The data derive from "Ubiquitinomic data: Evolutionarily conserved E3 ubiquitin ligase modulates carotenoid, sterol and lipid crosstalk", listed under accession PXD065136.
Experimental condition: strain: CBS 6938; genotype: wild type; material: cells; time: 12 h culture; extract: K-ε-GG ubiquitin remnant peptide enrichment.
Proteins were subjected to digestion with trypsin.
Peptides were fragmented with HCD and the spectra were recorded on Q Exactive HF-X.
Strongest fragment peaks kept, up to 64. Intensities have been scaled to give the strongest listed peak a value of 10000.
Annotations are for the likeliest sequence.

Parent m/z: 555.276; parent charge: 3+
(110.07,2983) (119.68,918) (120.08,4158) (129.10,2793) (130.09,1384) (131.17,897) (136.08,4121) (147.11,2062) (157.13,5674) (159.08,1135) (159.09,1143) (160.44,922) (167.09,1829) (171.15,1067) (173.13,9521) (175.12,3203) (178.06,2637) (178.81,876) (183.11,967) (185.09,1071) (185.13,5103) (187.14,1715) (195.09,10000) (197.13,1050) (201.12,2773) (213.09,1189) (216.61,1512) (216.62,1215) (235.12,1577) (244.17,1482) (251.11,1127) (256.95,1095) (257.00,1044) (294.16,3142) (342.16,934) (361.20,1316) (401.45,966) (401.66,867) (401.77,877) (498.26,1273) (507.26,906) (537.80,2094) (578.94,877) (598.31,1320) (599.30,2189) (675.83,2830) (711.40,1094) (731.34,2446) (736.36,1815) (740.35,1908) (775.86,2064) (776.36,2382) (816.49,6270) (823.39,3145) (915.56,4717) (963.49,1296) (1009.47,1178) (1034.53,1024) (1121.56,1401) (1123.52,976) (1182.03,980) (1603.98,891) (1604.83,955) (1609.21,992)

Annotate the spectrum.
  175.12 y1 +R
  361.20 y2 +W
  498.26 y3 +H
  599.30 y4 +T
  736.36 y5 +H
  823.39 y6 +S
  1009.47 y7 +W
  1123.52 y8 +N
  675.83 y11^2 +GGL
  740.35 y12^2 +E
  775.86 y13^2 +A
  185.13 b2 +IA
  731.34 y12-H2O^2
  157.13 a2
  110.07 Imm-H
  159.09 Imm-W
  776.36 y13^2 13C

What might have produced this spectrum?
IAEGGLNWSHTHWR (0.99)

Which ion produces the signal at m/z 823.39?
m/z 823.39 is identified as y6, representing the last 6 residues (SHTHWR), charge 1+.

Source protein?
Endoplasmic reticulum protein EP58, contains filamin rod domain and KDEL motif (A0A0F7SLZ7), residues 649 to 662.

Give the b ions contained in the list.
b2.

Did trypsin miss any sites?
Zero.